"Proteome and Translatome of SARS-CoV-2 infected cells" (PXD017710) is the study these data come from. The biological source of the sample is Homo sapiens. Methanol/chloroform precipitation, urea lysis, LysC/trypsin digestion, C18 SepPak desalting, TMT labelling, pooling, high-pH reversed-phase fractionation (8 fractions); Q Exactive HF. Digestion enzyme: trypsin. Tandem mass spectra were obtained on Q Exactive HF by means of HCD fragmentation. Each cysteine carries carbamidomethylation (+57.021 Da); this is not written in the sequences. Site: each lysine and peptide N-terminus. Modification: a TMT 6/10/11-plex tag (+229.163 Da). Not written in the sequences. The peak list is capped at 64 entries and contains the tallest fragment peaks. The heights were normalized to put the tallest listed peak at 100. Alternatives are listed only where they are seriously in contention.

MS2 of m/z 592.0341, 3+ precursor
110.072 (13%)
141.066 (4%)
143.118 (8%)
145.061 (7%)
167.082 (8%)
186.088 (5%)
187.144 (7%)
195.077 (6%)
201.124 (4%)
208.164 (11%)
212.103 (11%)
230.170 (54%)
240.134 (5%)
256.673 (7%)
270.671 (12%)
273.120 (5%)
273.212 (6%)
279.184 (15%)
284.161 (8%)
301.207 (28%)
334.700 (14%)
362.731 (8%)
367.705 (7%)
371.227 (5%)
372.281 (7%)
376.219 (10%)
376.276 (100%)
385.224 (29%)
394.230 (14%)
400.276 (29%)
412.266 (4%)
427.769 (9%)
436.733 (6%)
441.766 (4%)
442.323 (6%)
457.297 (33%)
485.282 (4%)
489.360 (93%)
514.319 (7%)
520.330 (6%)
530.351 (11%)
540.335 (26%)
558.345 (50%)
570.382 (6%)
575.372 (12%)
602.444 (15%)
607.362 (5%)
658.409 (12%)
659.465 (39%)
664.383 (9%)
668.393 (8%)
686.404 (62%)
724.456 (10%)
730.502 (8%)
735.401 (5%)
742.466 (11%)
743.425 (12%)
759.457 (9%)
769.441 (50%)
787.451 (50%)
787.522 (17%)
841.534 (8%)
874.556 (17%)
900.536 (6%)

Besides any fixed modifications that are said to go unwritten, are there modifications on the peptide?
No modification to report.

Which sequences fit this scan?
AVGTQTLSGAGLLK
Confidence: 99%
Close rivals: none

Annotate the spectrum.
| m/z | ion |
|---|---|
| 145.061 | SG internal |
| 186.088 | GAG internal |
| 201.124 | LS internal |
| 230.170 | whole tag |
| 273.120 | SGAG internal |
| 273.212 | a1 |
| 301.207 | b1 |
| 372.281 | a2 |
| 376.276 | y1 |
| 400.276 | b2 |
| 457.297 | b3 |
| 489.360 | y2 |
| 530.351 | a4 |
| 540.335 | b4-H2O |
| 558.345 | b4 |
| 602.444 | y3 |
| 658.409 | a5 |
| 659.465 | y4 |
| 668.393 | b5-H2O |
| 686.404 | b5 |
| 730.502 | y5 |
| 759.457 | a6 |
| 769.441 | b6-H2O |
| 787.451 | b6 |
| 787.522 | y6 |
| 874.556 | y7 |
| 900.536 | b7 |
Likely interfering peptide: VLQATVVAVGSGSK (3+, m/z 592.03): b2 442.323, y3 520.330, b3 570.382, y4 607.362, y5 664.383, b5 742.466, b6 841.534